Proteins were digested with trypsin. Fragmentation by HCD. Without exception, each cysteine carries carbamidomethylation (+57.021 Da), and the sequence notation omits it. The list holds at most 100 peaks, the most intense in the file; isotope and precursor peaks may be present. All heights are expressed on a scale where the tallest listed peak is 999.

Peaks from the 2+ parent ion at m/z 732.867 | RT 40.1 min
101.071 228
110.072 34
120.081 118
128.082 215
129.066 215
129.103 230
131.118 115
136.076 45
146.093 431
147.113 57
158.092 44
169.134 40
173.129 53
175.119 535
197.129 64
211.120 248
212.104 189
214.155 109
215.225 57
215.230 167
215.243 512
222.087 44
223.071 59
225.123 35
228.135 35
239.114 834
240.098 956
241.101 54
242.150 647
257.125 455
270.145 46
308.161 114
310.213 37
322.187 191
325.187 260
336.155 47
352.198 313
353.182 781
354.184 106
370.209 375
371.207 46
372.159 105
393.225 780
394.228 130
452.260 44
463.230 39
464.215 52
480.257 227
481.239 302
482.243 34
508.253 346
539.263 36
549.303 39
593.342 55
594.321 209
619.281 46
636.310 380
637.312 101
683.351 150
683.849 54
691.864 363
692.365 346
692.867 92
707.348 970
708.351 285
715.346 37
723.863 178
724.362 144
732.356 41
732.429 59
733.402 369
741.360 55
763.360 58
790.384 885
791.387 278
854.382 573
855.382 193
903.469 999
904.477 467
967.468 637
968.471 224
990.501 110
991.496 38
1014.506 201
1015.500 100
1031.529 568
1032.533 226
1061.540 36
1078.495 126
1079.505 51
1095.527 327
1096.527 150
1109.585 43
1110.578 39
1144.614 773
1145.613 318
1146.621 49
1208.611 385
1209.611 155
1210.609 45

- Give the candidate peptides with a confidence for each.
  QQLQLM(+15.99)AQDAFR
Conf.: confident

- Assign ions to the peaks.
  {"175.119": "y1 +R", "322.187": "y2 +F", "393.225": "y3 +A", "508.253": "y4 +D", "636.310": "y5 +Q", "707.348": "y6 +A", "854.382": "y7 +M(+15.99)", "967.468": "y8 +L", "1095.527": "y9 +Q", "1208.611": "y10 +L", "257.125": "b2 +QQ", "370.209": "b3 +L", "158.092": "y1-NH3", "619.281": "y5-NH3", "790.384": "y7-CH4SO", "903.469": "y8-CH4SO", "1031.529": "y9-CH4SO", "1078.495": "y9-NH3", "539.263": "y9-H2O²⁺", "1144.614": "y10-CH4SO", "239.114": "b2-H2O", "240.098": "b2-NH3", "352.198": "b3-H2O", "353.182": "b3-NH3", "480.257": "b4-H2O", "481.239": "b4-NH3", "593.342": "b5-H2O", "594.321": "b5-NH3", "741.360": "b6-NH3", "101.071": "a1", "723.863": "prec-H2O²⁺", "214.155": "QL-CO internal", "242.150": "QL internal", "120.081": "imm. F", "241.101": "b2-NH3 isotope", "354.184": "b3-NH3 isotope", "394.228": "y3 isotope", "482.243": "b4-NH3 isotope", "637.312": "y5 isotope", "708.351": "y6 isotope", "724.362": "prec-H2O²⁺ isotope", "791.387": "y7-CH4SO isotope", "855.382": "y7 isotope", "904.477": "y8-CH4SO isotope", "968.471": "y8 isotope", "1032.533": "y9-CH4SO isotope", "1079.505": "y9-NH3 isotope", "1096.527": "y9 isotope", "1145.613": "y10-CH4SO isotope", "1146.621": "y10-CH4SO 2nd isotope", "1209.611": "y10 isotope", "1210.609": "y10 2nd isotope"}